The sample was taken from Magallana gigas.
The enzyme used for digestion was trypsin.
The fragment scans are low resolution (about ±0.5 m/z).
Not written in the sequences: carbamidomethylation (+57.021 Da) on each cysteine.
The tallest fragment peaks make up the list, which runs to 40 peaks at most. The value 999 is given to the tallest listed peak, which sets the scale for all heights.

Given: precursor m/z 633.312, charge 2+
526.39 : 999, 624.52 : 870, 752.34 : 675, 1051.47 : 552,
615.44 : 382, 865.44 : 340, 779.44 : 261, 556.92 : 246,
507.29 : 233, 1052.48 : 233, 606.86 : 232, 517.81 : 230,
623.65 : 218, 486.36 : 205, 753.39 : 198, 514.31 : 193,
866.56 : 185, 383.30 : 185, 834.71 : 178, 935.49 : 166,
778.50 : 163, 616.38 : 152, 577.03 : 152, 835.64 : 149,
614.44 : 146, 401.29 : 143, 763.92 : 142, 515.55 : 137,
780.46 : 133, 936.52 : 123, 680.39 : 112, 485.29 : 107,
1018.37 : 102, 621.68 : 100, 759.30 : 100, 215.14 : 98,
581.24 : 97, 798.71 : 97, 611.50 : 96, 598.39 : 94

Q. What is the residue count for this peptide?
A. Number of residues: 11.

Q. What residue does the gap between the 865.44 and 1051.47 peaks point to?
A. Gap: 186.03 | Match: tryptophan (W) | Residue mass: 186.08

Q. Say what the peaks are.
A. 507.29 [y5], 752.34 [y7 +NM], 865.44 [y8 +I], 1051.47 [y9 +W], 526.39 [y9(2+)], 577.03 [y10(2+) +T], 215.14 [b2 +LT], 401.29 [b3 +W], 514.31 [b4 +I], 759.30 [b6 +NM], 1018.37 [b9 +GSD], 383.30 [b3-H2O], 486.36 [a4], 624.52 [precursor-H2O(2+)], 753.39 [y7+i], 866.56 [y8+i], 1052.48 [y9+i]

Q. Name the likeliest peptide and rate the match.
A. LTWINMGSDTK
Confidence: high
Lower-ranked matches: none close